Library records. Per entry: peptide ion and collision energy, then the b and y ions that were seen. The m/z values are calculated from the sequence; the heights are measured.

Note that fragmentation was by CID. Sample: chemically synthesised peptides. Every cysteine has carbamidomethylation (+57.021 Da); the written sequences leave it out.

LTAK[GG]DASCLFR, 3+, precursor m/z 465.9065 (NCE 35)
175.119;10 <y1>
215.139;110 <b2>
298.155;30 <y4++>
322.187;80 <y2>
341.671;50 <y5++>
357.693;30 <b6++>
377.189;20 <y6++>
401.209;40 <b7++>
435.271;100 <y3>
481.224;20 <b8++>
528.314;20 <b4>
537.766;20 <b9++>
555.772;60 <y8++>
591.290;999 <y9++>
595.302;80 <y4>
641.814;150 <y10++>
643.341;10 <b5>
682.334;50 <y5>
714.378;20 <b6>
753.371;10 <y6>
801.410;10 <b7>
868.398;20 <y7>

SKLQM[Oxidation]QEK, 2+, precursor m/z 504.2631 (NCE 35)
216.134;300 <b2>
276.155;40 <y2>
329.218;140 <b3>
396.700;40 <y6++>
404.214;40 <y3>
431.210;60 <b7++>
457.277;40 <b4>
460.747;100 <y7++>
551.249;180 <y4>
604.312;40 <b5>
679.308;360 <y5>
732.371;40 <b6>
792.392;999 <y6>
861.413;200 <b7>

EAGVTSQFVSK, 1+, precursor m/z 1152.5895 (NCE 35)
333.213;46 <y3>
357.177;46 <b4>
458.225;116 <b5>
480.282;743 <y4>
545.257;232 <b6>
608.340;279 <y5>
673.315;256 <b7>
695.372;906 <y6>
796.420;999 <y7>
820.384;859 <b8>
895.488;232 <y8>
919.452;627 <b9>
952.510;999 <y9>
1006.484;256 <b10>
1023.547;627 <y10>

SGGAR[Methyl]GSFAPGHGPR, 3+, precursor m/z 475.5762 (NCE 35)
175.119;20 <y1>
233.630;290 <y4++>
262.140;40 <y5++>
272.172;40 <y2>
310.667;999 <y6++>
329.193;250 <y3>
346.185;120 <y7++>
367.683;40 <b8++>
403.201;100 <b9++>
419.720;20 <y8++>
443.236;40 <b5>
451.728;40 <b10++>
463.236;110 <y9++>
466.252;230 <y4>
491.746;10 <y10++>
500.258;20 <b6>
523.274;220 <y5>
548.768;110 <b12++>
577.279;40 <b13++>
587.290;40 <b7>
612.323;10 <y12++>
620.326;869 <y6>
625.805;20 <b14++>
640.834;130 <y13++>
669.345;60 <y14++>
691.363;50 <y7>
734.358;160 <b8>
805.395;579 <b9>
959.469;40 <b11>

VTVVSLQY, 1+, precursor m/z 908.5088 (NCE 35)
300.192;40 <b3>
310.140;60 <y2>
399.260;120 <b4>
423.224;60 <y3>
486.292;70 <b5>
510.256;190 <y4>
599.376;599 <b6>
609.324;170 <y5>
708.393;120 <y6>
727.435;999 <b7>

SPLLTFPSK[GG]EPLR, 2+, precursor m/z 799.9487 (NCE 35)
298.176;70 <b3>
385.256;70 <y3>
411.260;80 <b4>
470.764;30 <y7++>
512.308;90 <b5>
514.298;80 <y4>
544.298;30 <y8++>
594.822;20 <y9++>
651.364;80 <y10++>
659.376;140 <b6>
707.906;80 <y11++>
712.893;30 <b12++>
756.436;70 <y5>
843.468;60 <y6>
940.521;999 <y7>
1085.599;40 <b9>
1087.589;360 <y8>
1188.637;280 <y9>
1214.642;50 <b10>
1301.721;50 <y10>
1414.805;10 <y11>
1424.778;10 <b12>